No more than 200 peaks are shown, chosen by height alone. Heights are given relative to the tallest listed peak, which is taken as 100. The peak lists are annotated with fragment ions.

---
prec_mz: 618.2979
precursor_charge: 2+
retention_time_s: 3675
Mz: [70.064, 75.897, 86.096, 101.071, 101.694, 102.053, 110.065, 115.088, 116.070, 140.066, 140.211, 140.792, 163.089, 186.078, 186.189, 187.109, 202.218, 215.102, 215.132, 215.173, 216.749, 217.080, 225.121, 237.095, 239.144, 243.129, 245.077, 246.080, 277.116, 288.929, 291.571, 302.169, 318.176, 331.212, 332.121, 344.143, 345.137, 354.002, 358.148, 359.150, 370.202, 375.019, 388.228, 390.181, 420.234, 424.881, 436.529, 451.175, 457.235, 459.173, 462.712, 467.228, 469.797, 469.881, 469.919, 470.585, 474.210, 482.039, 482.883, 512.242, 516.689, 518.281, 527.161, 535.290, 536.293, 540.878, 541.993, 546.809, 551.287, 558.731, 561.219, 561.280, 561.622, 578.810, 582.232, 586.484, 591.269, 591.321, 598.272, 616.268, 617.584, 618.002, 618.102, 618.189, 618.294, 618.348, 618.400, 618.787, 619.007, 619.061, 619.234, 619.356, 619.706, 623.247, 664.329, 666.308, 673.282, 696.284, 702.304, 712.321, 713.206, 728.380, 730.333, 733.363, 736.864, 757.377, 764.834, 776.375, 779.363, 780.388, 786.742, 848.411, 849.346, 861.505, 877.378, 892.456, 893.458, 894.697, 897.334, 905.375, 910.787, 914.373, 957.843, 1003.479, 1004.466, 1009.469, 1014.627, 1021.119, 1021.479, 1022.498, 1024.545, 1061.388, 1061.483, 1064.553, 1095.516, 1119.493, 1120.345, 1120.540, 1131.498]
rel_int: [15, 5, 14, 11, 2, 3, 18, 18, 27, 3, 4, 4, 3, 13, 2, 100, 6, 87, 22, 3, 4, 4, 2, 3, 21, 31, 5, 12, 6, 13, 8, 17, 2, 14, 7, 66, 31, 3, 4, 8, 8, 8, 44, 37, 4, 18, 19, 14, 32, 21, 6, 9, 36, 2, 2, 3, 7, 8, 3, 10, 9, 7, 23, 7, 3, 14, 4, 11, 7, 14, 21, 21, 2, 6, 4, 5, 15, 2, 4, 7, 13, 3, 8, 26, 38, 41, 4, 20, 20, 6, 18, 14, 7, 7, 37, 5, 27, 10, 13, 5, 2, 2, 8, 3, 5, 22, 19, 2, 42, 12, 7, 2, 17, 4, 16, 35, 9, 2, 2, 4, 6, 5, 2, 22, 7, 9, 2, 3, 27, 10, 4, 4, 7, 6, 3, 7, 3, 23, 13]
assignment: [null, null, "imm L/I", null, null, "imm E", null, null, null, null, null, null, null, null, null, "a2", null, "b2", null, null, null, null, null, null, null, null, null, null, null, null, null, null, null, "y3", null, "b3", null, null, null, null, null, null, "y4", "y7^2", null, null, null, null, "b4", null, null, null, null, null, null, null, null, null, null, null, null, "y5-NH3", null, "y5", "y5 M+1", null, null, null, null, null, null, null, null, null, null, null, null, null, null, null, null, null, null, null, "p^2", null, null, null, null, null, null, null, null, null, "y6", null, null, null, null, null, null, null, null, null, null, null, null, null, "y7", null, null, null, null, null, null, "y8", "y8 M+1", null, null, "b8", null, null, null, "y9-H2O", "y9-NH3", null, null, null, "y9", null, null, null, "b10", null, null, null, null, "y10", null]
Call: DVELDEFGGVR [99%]
Chemical formula: C53H82N14O20; Calculated monoisotopic mass: 1234.5830 Da; Explained intensity: 37%; Bond coverage: 9 of 10; Organism: Haloferax mediterranei; Order taken from the database: G9-V10

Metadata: The material is from Haloferax mediterranei ATCC 33500. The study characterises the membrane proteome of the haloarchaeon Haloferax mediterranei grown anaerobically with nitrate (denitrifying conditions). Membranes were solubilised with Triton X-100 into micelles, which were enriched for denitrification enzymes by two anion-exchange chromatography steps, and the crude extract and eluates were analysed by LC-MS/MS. Sample details: strain: R-4 (ATCC 33500); material: membrane fraction (detergent micelles); genotype: wild type; treatment: anaerobic with 50 mM nitrate (denitrifying); time: 6 days anaerobic incubation; medium: 20% salt water with 0.5% yeast extract; extract: Triton X-100 solubilised membrane proteins; method: reversed-phase peptide LC, positive ESI QTOF, Auto MS/MS. Digest: trypsin. Which fragmentation method? CID.